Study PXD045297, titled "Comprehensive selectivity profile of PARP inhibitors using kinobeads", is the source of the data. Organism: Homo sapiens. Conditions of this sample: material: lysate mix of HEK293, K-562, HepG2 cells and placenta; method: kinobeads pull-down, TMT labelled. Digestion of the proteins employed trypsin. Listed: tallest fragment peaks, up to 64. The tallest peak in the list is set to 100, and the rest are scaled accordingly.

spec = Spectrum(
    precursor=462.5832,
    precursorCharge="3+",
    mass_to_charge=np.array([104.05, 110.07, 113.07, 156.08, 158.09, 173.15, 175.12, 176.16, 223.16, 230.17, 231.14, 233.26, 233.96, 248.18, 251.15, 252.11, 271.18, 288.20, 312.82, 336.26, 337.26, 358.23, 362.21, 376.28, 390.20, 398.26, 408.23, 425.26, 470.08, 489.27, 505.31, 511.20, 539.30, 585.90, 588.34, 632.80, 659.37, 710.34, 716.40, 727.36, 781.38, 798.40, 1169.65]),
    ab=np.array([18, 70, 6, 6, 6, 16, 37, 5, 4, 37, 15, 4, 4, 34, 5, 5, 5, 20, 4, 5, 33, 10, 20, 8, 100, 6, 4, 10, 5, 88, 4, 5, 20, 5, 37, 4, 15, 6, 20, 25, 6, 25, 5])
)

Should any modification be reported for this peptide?
Affirmative: a TMT 6/10/11-plex tag on the N-terminus and carbamidomethylation on C1.

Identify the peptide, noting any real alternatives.
[TMT6plex]-C[Carbamidomethyl]VVAGMNHLR
Match probability: 99%

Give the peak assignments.
104.05 [immonium M]; 110.07 [immonium H]; 158.09 [y1-NH3]; 175.12 [y1]; 223.16 [int(HL-CO)]; 230.17 [whole tag]; 251.15 [int(HL)]; 252.11 [int(NH)]; 271.18 [y2-NH3]; 288.20 [y2]; 362.21 [a1]; 390.20 [b1]; 408.23 [y3-NH3]; 425.26 [y3]; 489.27 [b2]; 539.30 [y4]; 588.34 [b3]; 659.37 [b4]; 710.34 [y6-NH3]; 716.40 [b5]; 727.36 [y6]; 781.38 [y7-NH3]; 798.40 [y7]

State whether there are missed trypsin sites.
It has none.